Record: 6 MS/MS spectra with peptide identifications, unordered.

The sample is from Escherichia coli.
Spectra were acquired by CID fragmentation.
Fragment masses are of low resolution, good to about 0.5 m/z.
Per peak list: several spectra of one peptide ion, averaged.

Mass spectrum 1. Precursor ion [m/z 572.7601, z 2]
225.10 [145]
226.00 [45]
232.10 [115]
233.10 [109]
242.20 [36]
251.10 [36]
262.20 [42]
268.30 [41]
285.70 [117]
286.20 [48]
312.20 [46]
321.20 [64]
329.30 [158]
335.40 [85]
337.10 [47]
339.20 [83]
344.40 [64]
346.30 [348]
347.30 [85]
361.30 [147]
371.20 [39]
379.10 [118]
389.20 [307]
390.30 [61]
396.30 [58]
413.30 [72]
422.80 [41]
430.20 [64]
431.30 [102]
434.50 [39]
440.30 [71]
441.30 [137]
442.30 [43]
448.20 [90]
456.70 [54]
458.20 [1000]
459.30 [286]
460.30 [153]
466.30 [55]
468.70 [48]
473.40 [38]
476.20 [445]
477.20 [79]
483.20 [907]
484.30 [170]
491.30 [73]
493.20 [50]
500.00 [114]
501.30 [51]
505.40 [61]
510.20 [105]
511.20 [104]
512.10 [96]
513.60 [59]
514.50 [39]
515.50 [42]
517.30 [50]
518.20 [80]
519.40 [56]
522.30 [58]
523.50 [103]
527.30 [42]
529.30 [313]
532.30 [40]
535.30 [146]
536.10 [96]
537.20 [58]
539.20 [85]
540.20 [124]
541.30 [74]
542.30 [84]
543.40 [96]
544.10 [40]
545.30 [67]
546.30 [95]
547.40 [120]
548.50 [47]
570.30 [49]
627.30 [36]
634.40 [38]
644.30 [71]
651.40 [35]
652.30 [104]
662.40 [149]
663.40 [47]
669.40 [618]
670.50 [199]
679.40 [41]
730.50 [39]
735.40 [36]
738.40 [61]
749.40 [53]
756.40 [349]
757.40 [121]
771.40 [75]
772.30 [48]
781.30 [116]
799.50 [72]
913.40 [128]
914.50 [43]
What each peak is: 232.10 = y2 | 346.30 = y3 | 483.20 = y4 | 570.30 = y5 | 285.70 = y5^2 | 669.40 = y6 | 335.40 = y6^2 | 756.40 = y7 | 389.20 = b3 | 476.20 = b4 | 662.40 = b6 | 799.50 = b7 | 913.40 = b8 | 466.30 = y4-NH3 | 651.40 = y6-H2O | 738.40 = y7-H2O | 371.20 = b3-H2O | 458.20 = b4-H2O | 644.30 = b6-H2O | 781.30 = b7-H2O | 448.20 = a4 | 771.40 = a7 | 390.30 = b3 iso1 | 459.30 = b4-H2O iso1 | 477.20 = b4 iso1 | 484.30 = y4 iso1 | 663.40 = b6 iso1 | 670.50 = y6 iso1 | 757.40 = y7 iso1 | 914.50 = b8 iso1
Call: Q[Gln->pyro-Glu]NYSVSHNGR
Probability: 99%
Intensity explained: 54%
Source protein: Colicin I receptor (cirA, P17315)
Stretches of unproven order: Q1-Y3, G9-R10

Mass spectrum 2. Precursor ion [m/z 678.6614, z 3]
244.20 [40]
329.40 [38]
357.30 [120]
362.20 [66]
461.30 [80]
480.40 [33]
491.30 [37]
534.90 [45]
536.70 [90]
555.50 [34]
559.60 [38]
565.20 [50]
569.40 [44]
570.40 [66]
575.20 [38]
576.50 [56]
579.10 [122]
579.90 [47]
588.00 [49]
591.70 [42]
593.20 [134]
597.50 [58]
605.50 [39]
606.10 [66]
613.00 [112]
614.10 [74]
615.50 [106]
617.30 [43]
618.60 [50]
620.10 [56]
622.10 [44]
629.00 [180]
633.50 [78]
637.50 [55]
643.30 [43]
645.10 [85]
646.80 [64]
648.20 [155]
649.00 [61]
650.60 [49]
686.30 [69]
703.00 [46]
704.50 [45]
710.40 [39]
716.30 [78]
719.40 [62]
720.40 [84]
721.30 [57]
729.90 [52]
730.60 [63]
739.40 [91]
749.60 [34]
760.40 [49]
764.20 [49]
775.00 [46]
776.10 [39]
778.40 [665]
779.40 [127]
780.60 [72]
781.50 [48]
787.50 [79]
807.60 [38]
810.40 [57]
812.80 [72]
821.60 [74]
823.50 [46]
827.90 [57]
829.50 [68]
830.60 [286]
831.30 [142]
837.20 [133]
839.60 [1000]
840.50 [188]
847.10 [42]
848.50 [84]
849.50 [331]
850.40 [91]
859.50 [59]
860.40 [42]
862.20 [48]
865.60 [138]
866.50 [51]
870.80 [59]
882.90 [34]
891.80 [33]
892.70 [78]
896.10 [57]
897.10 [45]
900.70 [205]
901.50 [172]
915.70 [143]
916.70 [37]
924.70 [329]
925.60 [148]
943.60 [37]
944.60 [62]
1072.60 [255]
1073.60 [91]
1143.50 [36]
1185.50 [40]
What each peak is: 362.20 = y4 | 461.30 = y5 | 778.40 = y8 | 849.50 = y9 | 613.00 = y12^2 | 648.20 = y13^2 | 839.60 = y17^2 | 896.10 = y18^2 | 924.70 = y19^2 | 244.20 = b3 | 357.30 = b4 | 569.40 = b6 | 739.40 = b8 | 1072.60 = b11 | 536.70 = b11^2 | 593.20 = b12^2 | 629.00 = b13^2 | 837.20 = b17^2 | 865.60 = b18^2 | 760.40 = y8-H2O | 830.60 = y17-H2O^2 | 915.70 = y19-H2O^2 | 779.40 = y8 iso1 | 850.40 = y9 iso1 | 1073.60 = b11 iso1
Call: SVGLPDGLADM[Oxidation]LADSDVGASK
Probability: 99%
Intensity explained: 51%
Source protein: Quinone oxidoreductase 2 (qorB, P39315)
Stretches of unproven order: S1-V2, P5-D6, G7-L8, D10-M11, D14-D16, A19-K21

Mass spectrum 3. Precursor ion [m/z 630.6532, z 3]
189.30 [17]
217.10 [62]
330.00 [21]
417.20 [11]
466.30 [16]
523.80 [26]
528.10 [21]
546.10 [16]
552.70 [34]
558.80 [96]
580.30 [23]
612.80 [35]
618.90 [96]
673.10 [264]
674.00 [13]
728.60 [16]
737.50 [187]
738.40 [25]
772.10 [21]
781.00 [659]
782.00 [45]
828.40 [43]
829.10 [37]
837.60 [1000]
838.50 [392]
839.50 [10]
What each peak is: 523.80 = y9^2 | 580.30 = y10^2 | 673.10 = y12^2 | 737.50 = y13^2 | 781.00 = y14^2 | 837.60 = y15^2 | 558.80 = y15^3 | 217.10 = b2 | 330.00 = b3 | 417.20 = b4 | 528.10 = b5-H2O
Call: SELSEGQIDTLRDEVAK
Probability: 90%
Intensity explained: 74%
Source protein: Small ribosomal subunit protein uS13 (rpsM, P0A7S9)
Stretches of unproven order: S1-E2, G6-Q7, D9-K17

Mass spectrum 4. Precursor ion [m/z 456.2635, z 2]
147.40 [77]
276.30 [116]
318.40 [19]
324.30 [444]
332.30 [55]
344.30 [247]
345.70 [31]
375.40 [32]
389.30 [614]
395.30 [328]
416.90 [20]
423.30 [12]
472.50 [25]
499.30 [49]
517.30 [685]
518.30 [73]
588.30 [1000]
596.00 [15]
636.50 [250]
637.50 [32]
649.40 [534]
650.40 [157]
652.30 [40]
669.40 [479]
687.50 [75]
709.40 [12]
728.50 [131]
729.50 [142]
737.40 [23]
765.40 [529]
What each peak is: 147.40 = y1 | 276.30 = y2 | 389.30 = y3 | 517.30 = y4 | 588.30 = y5 | 687.50 = y6 | 344.30 = y6^2 | 324.30 = b3 | 395.30 = b4 | 636.50 = b6 | 765.40 = b7 | 499.30 = y4-H2O | 737.40 = a7 | 518.30 = y4 iso1 | 637.50 = b6 iso1
Call: Q[Gln->pyro-Glu]LVAQLEK
Probability: 99%
Intensity explained: 73%
Source protein: Free methionine-R-sulfoxide reductase (msrC, P76270)
Stretches of unproven order: Q1-L2

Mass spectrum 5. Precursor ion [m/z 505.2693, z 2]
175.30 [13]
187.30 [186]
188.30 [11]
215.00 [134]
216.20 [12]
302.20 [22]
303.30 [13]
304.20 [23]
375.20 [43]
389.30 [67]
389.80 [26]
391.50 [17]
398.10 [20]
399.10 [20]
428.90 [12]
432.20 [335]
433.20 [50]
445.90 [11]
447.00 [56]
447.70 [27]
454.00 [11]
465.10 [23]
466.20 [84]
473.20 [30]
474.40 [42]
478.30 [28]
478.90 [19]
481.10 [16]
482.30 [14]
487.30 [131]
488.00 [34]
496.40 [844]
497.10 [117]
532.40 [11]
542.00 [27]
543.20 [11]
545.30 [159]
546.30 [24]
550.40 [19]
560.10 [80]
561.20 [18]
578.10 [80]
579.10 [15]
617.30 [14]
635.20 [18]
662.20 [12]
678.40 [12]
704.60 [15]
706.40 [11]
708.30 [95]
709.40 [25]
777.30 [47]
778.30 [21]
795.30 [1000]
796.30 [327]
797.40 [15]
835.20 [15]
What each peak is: 304.20 = y2 | 375.20 = y3 | 432.20 = y4 | 545.30 = y5 | 708.30 = y6 | 795.30 = y7 | 215.00 = b2 | 302.20 = b3 | 465.10 = b4 | 578.10 = b5 | 777.30 = y7-H2O | 560.10 = b5-H2O | 187.30 = a2 | 496.40 = p-H2O^2 | 497.10 = p-NH3^2 | 433.20 = y4 iso1 | 546.30 = y5 iso1 | 561.20 = b5-H2O iso1 | 579.10 = b5 iso1 | 709.40 = y6 iso1 | 796.30 = y7 iso1
Call: TLSYLGAER
Probability: 99%
Intensity explained: 80%
Source protein: Enoyl-[acyl-carrier-protein] reductase [NADH] FabI (fabI, P0AEK4)
Stretches of unproven order: T1-L2, E8-R9

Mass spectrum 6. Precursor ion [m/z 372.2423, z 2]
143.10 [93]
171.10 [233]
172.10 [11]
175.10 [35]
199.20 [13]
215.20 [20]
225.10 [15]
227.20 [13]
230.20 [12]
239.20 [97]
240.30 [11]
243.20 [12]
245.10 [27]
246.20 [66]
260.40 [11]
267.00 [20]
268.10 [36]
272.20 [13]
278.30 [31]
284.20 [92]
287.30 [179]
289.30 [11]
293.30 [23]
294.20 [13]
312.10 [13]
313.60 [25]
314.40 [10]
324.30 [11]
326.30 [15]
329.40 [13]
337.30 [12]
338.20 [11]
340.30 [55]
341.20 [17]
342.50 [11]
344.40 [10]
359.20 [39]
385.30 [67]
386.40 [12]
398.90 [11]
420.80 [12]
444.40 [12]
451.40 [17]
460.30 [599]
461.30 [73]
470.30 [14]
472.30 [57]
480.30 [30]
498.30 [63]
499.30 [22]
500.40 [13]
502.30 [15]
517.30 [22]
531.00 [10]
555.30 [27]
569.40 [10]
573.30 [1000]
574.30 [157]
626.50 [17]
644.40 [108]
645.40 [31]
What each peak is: 175.10 = y1 | 246.20 = y2 | 359.20 = y3 | 460.30 = y4 | 573.30 = y5 | 287.30 = y5^2 | 644.40 = y6 | 171.10 = b2 | 284.20 = b3 | 385.30 = b4 | 498.30 = b5 | 555.30 = y5-H2O | 480.30 = b5-H2O | 143.10 = a2 | 386.40 = b4 iso1 | 461.30 = y4 iso1 | 499.30 = b5 iso1 | 574.30 = y5 iso1 | 645.40 = y6 iso1
Call: VAITIAR
Probability: 99%
Intensity explained: 79%
Source protein: 6,7-dimethyl-8-ribityllumazine synthase (ribE, P61714)
Stretches of unproven order: none